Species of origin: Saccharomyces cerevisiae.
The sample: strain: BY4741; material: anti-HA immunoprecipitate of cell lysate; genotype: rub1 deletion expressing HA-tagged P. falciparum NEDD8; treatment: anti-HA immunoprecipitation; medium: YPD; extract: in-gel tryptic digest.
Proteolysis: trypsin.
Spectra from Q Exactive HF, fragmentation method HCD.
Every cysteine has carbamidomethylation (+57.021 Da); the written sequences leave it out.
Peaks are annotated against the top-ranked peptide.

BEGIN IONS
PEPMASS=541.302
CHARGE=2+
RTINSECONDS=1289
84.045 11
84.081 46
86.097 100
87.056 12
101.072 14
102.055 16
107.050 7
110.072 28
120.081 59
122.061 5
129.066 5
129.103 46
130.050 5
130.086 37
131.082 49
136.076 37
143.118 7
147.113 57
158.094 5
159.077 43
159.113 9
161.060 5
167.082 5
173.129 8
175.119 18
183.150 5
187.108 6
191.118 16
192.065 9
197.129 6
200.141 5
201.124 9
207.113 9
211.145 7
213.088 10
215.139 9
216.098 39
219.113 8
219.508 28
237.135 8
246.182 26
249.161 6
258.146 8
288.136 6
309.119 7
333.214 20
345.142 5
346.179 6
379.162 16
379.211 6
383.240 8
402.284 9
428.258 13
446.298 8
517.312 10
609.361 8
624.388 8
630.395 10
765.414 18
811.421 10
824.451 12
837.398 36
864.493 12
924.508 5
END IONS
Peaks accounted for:
| m/z | ion |
|---|---|
| 147.113 | y1 +K |
| 246.182 | y2 +V |
| 333.214 | y3 +S |
| 446.298 | y4 +I |
| 609.361 | y5 +Y |
| 824.451 | y7 +SQ |
| 159.077 | b2 +SA |
| 258.146 | b3 +V |
| 129.103 | y1-H2O |
| 130.086 | y1-NH3 |
| 131.082 | a2 |
| 379.162 | internal SQY |
| 84.045 | immonium Q-NH3 |
| 84.081 | immonium K-NH3 |
| 86.097 | immonium L/I |
| 101.072 | immonium Q |
| 136.076 | immonium Y |
Candidate peptides:
1. SAVSQYISVK (almost certain, 99%)
Mods: none; Molecular formula: C48H80N12O16; Monoisotopic mass: 1080.5815 Da; Matched intensity: 50%; Backbone bonds with an ion: 7 of 9; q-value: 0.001; Species: Saccharomyces cerevisiae; Order taken from the database: S1-A2, S4-Q5